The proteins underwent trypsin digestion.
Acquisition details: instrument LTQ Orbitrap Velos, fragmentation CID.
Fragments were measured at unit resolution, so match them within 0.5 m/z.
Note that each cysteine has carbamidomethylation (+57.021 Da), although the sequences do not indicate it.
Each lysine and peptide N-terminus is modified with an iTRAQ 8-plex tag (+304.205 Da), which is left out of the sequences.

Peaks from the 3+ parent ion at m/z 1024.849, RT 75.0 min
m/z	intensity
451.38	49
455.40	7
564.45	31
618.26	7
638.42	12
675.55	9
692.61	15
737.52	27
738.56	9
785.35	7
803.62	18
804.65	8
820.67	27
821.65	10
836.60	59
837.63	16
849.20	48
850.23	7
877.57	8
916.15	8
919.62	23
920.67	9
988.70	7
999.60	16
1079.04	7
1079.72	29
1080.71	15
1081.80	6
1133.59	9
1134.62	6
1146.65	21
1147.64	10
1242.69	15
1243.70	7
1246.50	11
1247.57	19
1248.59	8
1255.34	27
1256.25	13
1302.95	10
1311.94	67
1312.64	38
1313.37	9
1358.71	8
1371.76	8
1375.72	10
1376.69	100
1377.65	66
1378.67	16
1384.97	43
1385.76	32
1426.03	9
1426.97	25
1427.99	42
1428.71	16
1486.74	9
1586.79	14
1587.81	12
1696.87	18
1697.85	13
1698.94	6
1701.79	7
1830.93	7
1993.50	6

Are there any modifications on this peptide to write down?
Reportable modification: yes; oxidation on M7.

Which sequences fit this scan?
GFEVVYM[Oxidation]TEPIDEYCVQQLK
Est. probability: 0.99
Alternatives: none close

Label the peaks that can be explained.
y1 = 451.38, y2 = 564.45, b3 = 638.42, y3-NH3 = 675.55, y3 = 692.61, b4 = 737.52, b4 M+1 = 738.56, y4-NH3 = 803.62, y4-NH3 M+1 = 804.65, y4 = 820.67, y4 M+1 = 821.65, b5 = 836.60, b5 M+1 = 837.63, y11++ = 849.20, b13++ = 916.15, y5 = 919.62, y5 M+1 = 920.67, b14-H2O++ = 988.70, b6 = 999.60, y6 = 1079.72, y6 M+1 = 1080.71, b7 = 1146.65, b7 M+1 = 1147.64, y7 = 1242.69, y7 M+1 = 1243.70, b8 = 1247.57, b8 M+1 = 1248.59, b18++ = 1255.34, b19-H2O++ = 1302.95, b19++ = 1311.94, b9-H2O = 1358.71, y8 = 1371.76, b9 = 1376.69, b9 M+1 = 1377.65, y9 = 1486.74, b11 = 1586.79, b11 M+1 = 1587.81, y11 = 1696.87, y11 M+1 = 1697.85, b12 = 1701.79, b13 = 1830.93

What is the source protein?
Heat shock protein HSP 90-beta (Hsp90ab1, P34058, Rattus norvegicus), residues 507 to 526; number of other genes with the same peptide: 1.

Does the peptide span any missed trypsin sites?
No missed sites.